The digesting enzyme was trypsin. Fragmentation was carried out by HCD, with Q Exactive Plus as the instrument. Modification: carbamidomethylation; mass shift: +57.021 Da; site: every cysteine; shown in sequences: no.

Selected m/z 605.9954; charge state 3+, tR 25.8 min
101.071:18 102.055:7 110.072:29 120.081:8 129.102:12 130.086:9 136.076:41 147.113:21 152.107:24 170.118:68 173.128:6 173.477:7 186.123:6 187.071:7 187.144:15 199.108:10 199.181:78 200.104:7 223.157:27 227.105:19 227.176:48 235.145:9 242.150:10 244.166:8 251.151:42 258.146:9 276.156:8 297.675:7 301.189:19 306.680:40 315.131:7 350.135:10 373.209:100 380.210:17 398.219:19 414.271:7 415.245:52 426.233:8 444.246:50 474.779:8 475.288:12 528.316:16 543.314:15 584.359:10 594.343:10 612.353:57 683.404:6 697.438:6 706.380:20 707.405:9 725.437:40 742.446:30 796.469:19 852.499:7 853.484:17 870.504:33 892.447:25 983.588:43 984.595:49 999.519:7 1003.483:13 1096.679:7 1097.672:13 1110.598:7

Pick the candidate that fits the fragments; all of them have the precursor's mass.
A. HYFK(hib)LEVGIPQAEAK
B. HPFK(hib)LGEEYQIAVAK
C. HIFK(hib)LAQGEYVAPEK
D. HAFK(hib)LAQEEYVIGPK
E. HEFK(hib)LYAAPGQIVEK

C, namely HIFK(hib)LAQGEYVAPEK. Match counts for b and y ions: 1 for A, 1 for B, 14 for C, 4 for D and 2 for E.

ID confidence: probable
Fragment matches:
- y3, 373.209
- b4, 612.353
- y4, 444.246
- b2, 251.151
- immonium Y, 136.076
- b4^2, 306.680
- b5, 725.437
- immonium H, 110.072
- a2, 223.157
- y8, 892.447
- y1, 147.113
- y6, 706.380
- b6, 796.469
- int PE, 227.105
- b3, 398.219
- immonium Q, 101.071
- b3-18, 380.210
- y5, 543.314
- y9-17, 1003.483
- y1-18, 129.102
- int GEY, 350.135
- b4-18, 594.343
- int PE-28, 199.108
- a4, 584.359
- y2-18, 258.146
- y1-17, 130.086
- immonium F, 120.081
- y2, 276.156
- y4-18, 426.233
- immonium E, 102.055
- int AQ, 200.104
- int GE, 187.071
- b9, 1110.598
- b4-18^2, 297.675
- int QGE, 315.131
- a5, 697.438